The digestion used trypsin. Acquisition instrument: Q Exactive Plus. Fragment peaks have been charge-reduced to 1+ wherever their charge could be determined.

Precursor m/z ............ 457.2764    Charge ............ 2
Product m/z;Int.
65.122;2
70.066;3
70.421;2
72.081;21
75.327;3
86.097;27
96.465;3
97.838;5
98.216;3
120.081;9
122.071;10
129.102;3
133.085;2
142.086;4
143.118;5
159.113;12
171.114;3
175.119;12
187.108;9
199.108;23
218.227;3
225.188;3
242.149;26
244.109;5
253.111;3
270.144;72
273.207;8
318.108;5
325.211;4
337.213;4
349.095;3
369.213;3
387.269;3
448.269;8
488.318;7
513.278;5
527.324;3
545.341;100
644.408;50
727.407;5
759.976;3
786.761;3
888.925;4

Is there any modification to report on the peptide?
Yes, specifically formylation on the N-terminus.

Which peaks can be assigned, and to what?
y5 545.341
b3 270.144
y6 644.408
imm. L/I 86.097
a3 242.149
b2 199.108
imm. V 72.081
y1 175.119
precursor-H2O^2 448.269
y4 488.318
b1 142.086
y5-H2O 527.324
y3 387.269
b4 369.213
a2 171.114

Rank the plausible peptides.
[+27.9949]-LGAVGTIVR
Estimated confidence: 90%
Competing matches: none

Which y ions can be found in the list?
y1, y3, y4, y5 and y6.

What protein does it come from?
Carboxypeptidase Q (BKM63_14680, A0A1J7CJK1), residues 185 to 193 (shared; other genes: 1).

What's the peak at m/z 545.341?
The ion y5 gives the peak at m/z 545.341; it corresponds to the last 5 residues (GTIVR), charge 1+.